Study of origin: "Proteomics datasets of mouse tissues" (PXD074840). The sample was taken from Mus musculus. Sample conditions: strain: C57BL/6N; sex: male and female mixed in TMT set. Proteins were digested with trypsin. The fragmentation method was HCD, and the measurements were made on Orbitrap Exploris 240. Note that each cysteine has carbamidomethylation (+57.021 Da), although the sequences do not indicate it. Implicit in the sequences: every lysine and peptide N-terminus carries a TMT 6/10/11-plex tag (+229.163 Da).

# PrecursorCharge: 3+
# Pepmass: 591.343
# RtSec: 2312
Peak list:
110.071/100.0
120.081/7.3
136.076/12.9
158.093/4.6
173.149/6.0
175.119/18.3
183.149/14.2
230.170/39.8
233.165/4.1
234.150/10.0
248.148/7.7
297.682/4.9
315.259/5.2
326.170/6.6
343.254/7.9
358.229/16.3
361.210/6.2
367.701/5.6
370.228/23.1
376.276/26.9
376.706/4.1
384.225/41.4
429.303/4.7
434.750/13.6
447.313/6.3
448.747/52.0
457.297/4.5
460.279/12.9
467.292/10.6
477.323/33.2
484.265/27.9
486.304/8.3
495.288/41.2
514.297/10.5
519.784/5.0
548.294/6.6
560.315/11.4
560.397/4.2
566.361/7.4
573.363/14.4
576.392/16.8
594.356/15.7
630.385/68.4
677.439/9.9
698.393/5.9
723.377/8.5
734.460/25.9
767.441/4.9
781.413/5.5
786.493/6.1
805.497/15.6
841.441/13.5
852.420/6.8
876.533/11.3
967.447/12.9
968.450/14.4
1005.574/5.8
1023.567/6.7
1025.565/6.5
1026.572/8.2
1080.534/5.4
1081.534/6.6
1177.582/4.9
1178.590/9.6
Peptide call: MVLGHEAAGTVTK
Assignment confidence: secure, 99%
Calculated monoisotopic mass: 1771.0068 Da | Explained intensity: 56% | Cleavages seen: 12 of 12 | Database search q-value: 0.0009 | Source protein: Sorbitol dehydrogenase (Sord, Q64442) | Observed mass: 1771.007 Da | Cleavage: one end was not made by the enzyme | Stretches of unproven order: none
Fragment assignments: 376.276 = y1, 477.323 = y2, 576.392 = y3, 677.439 = y4, 734.460 = y5, 805.497 = y6, 876.533 = y7, 1005.574 = y8, 361.210 = b1, 460.279 = b2, 573.363 = b3, 630.385 = b4, 767.441 = b5, 384.225 = b5^2, 448.747 = b6^2, 484.265 = b7^2, 519.784 = b8^2, 548.294 = b9^2, 110.071 = imm(H), 230.170 = whole tag